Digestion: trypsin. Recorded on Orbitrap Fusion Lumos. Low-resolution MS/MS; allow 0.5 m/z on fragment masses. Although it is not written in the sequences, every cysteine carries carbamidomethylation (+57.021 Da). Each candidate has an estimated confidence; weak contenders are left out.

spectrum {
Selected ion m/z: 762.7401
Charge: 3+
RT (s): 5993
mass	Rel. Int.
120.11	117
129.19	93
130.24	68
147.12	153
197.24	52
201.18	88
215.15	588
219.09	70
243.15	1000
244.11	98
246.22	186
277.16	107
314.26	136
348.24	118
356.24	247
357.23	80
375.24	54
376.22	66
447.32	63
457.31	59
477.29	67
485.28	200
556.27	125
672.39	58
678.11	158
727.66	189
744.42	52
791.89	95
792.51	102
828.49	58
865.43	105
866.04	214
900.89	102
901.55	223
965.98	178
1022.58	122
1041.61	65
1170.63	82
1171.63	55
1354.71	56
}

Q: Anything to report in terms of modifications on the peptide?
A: No.

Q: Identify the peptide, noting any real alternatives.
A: NELEAFEVALENVRPTVEVK [99%]

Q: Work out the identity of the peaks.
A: 120.11: F immonium | 129.19: y_1-H2O | 147.12: y_1 | 246.22: y_2 | 375.24: y_3 | 457.31: y_4-NH3 | 485.28: y_13+++ | 672.39: y_6 | 678.11: y_12++ | 727.66: y_13++ | 791.89: y_14++ | 828.49: y_7 | 865.43: y_15++ | 900.89: y_16++ | 965.98: y_17++ | 1041.61: y_9 | 1170.63: y_10 | 1171.63: y_10 iso1 | 1354.71: y_12

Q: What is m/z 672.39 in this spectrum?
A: Assignment for m/z 672.39: y_6, i.e. the last 6 residues (PTVEVK), charge 1+.

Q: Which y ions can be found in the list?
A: y1, y2, y3, y6, y7, y9, y10, y12, y13, y14, y15, y16 and y17.

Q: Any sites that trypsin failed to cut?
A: Zero.